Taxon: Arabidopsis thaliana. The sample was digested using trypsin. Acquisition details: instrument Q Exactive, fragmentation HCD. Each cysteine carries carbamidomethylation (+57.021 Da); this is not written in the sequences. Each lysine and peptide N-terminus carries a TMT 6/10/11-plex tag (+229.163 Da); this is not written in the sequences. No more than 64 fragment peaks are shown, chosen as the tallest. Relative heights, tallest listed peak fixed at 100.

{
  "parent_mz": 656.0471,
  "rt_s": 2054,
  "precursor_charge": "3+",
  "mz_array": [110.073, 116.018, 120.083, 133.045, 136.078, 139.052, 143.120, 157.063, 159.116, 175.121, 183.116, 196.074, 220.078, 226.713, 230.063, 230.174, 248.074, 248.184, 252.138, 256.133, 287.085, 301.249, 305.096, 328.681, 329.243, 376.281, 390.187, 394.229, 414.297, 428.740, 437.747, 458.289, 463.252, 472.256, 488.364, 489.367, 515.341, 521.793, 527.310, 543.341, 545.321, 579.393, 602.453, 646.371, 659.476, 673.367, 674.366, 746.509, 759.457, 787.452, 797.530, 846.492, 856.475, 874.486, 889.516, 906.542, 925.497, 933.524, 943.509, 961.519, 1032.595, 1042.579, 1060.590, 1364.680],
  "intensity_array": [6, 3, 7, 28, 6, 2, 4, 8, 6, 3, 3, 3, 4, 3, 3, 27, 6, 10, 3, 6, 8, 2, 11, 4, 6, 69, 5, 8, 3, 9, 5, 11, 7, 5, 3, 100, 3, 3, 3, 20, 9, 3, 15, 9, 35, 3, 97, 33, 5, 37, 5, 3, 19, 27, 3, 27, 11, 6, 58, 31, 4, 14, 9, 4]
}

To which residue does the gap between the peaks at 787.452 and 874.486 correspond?
With a residue mass of 87.032, serine (S) matches the gap of 87.034.

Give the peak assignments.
[(133.045, "Imm-C(cam)"), (220.078, "int CS-CO"), (230.063, "int CS-H2O"), (230.174, "whole tag"), (248.074, "int CS"), (287.085, "int CSG-H2O"), (301.249, "a1"), (305.096, "int CSG"), (329.243, "b1"), (376.281, "y1"), (458.289, "b2"), (489.367, "y2"), (527.310, "b3-H2O"), (545.321, "b3"), (602.453, "y3"), (646.371, "a4"), (659.476, "y4"), (674.366, "b4"), (746.509, "y5"), (759.457, "a5"), (787.452, "b5"), (846.492, "a6"), (856.475, "b6-H2O"), (874.486, "b6"), (889.516, "y6-NH3"), (906.542, "y6"), (933.524, "a7"), (943.509, "b7-H2O"), (961.519, "b7"), (1032.595, "a8"), (1042.579, "b8-H2O"), (1060.590, "b8"), (1364.680, "b11")]

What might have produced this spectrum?
VESELSSVCSGILK (confidence 99%)

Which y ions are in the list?
y1, y2, y3, y4, y5 and y6.

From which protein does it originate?
14-3-3-like protein G-BOX factor 14 lambda (GRF6, P48349), residues 95 to 108 (other genes whose proteins hold it: 1).